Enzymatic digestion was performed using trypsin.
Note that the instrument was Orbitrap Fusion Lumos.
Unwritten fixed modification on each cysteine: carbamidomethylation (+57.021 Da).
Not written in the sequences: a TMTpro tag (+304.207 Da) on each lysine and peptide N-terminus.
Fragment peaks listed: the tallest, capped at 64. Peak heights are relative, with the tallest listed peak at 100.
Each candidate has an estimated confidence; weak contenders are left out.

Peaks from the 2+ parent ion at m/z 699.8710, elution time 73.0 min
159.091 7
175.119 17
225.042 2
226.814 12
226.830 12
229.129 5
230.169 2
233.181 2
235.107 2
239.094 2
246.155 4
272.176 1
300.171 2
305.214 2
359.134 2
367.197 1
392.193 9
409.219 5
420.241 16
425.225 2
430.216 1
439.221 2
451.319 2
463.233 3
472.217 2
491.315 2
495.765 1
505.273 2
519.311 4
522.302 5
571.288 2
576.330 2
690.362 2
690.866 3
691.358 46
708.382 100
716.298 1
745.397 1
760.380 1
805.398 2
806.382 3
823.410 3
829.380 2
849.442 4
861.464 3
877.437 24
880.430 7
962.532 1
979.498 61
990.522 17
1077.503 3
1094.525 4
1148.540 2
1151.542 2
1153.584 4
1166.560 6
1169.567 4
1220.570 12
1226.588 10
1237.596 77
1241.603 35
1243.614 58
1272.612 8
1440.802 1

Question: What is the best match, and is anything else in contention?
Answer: DVGDWLYAR - 99%

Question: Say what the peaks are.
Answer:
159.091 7 imm W
175.119 17 y1+
225.042 2 ?
226.814 12 ?
226.830 12 ?
229.129 5 y2-NH3+
230.169 2 ?
233.181 2 ?
235.107 2 YA internal
239.094 2 ?
246.155 4 y2+
272.176 1 WL-CO internal
300.171 2 WL internal
305.214 2 whole tag
359.134 2 GDW internal
367.197 1 ?
392.193 9 y3-NH3+
409.219 5 y3+
420.241 16 b1+
425.225 2 ?
430.216 1 ?
439.221 2 ?
451.319 2 ?
463.233 3 WLY internal
472.217 2 GDWL internal
491.315 2 a2+
495.765 1 ?
505.273 2 y4-NH3+
519.311 4 b2+
522.302 5 y4+
571.288 2 ?
576.330 2 b3+
690.362 2 ?
690.866 3 precursor-H2O++
691.358 46 b4+
708.382 100 y5+
716.298 1 ?
745.397 1 ?
760.380 1 ?
805.398 2 y6-H2O+
806.382 3 y6-NH3+
823.410 3 y6+
829.380 2 ?
849.442 4 a5+
861.464 3 ?
877.437 24 b5+
880.430 7 y7+
962.532 1 a6+
979.498 61 y8+
990.522 17 b6+
1077.503 3 ?
1094.525 4 ?
1148.540 2 ?
1151.542 2 ?
1153.584 4 b7+
1166.560 6 ?
1169.567 4 ?
1220.570 12 ?
1226.588 10 ?
1237.596 77 ?
1241.603 35 ?
1243.614 58 ?
1272.612 8 ?
1440.802 1 ?